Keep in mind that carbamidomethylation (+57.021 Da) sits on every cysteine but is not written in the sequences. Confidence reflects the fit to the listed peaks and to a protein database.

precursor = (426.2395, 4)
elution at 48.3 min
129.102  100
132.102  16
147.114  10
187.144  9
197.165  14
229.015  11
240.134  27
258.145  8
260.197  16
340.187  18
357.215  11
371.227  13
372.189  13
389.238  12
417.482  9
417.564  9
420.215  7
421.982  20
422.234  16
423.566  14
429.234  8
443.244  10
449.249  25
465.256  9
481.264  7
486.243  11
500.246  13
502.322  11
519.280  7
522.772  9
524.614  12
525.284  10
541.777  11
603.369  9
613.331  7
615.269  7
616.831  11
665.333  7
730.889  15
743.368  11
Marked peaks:
  132.10 y1+ +L
  260.20 y2+ +K
  389.24 y3+ +E
  502.32 y4+ +I
  603.37 y5+ +T
  481.26 y8++ +DKD
  616.83 y10++ +RD
  449.25 y11+++ +L
  730.89 y12++ +D
  525.28 y13+++ +L
  357.22 b3+ +KLD
  371.23 y3-H2O+
  340.19 b3-NH3+
  420.22 b7-NH3++
  541.78 b9-NH3++
  421.98 precursor-NH3++++
  500.25 int(DLRD)
  422.23 precursor-NH3++++ M+1
Sequences that fit:
1. KLDLRDDKDTIEKL (0.99)
Formula: C73H128N20O26
Mass error: -1.2 ppm
Intensity explained: 43%
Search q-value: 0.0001
Measured neutral mass: 1700.929 Da

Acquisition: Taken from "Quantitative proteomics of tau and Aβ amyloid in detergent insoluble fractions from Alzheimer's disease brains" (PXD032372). The analysed material came from Homo sapiens. Experimental condition: material: frontal cortex; clinical group: Alzheimer's disease. Proteins were proteolysed with Lys-N. Instrument: Orbitrap Eclipse, HCD.